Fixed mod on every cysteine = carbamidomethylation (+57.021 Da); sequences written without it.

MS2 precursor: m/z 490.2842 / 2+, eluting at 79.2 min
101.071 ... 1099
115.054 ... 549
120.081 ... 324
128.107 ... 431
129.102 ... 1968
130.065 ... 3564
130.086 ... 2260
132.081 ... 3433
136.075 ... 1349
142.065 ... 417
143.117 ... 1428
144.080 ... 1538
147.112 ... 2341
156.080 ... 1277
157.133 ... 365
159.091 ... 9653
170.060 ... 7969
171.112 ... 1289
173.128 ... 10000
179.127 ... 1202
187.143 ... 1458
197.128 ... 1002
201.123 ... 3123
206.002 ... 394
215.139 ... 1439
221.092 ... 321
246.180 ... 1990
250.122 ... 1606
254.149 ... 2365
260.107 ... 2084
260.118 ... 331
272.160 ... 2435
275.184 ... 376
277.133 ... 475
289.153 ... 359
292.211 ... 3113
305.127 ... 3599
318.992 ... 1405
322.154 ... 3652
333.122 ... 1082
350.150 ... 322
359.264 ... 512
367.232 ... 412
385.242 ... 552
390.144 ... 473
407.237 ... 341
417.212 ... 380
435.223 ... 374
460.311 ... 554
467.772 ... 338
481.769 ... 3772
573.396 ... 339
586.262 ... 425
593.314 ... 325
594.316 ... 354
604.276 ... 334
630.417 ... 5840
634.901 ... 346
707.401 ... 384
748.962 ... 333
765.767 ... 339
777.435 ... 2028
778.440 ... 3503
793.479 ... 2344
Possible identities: {"WYGITLVK": 0.99}
Elemental formula: C49H74N10O11; Error: -0.0 ppm; Matched intensity: 39%; Backbone bonds with an ion: 7 of 7; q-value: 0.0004
Annotation:
ion	m/z
y1 +K	147.112
y2 +V	246.180
y3 +L	359.264
y4 +T	460.311
y5 +I	573.396
y6 +G	630.417
y7 +Y	793.479
b2 +WY	350.150
y1-H2O	129.102
y1-NH3	130.086
a2	322.154
prec-NH3^2+	481.769
internal GIT-H2O	254.149
internal GIT	272.160
internal GITL	385.242
internal YGIT	435.223
imm Y	136.075
imm W	159.091

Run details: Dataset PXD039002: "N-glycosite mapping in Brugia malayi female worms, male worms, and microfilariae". The sample material stems from Brugia malayi. Recorded for this sample: material: whole worms; time: adult female; treatment: PNGase F deglycosylation in 18O water; extract: total tryptic peptides (no enrichment). Digestion was done with trypsin. MS2 spectra: HCD, acquired on Q Exactive.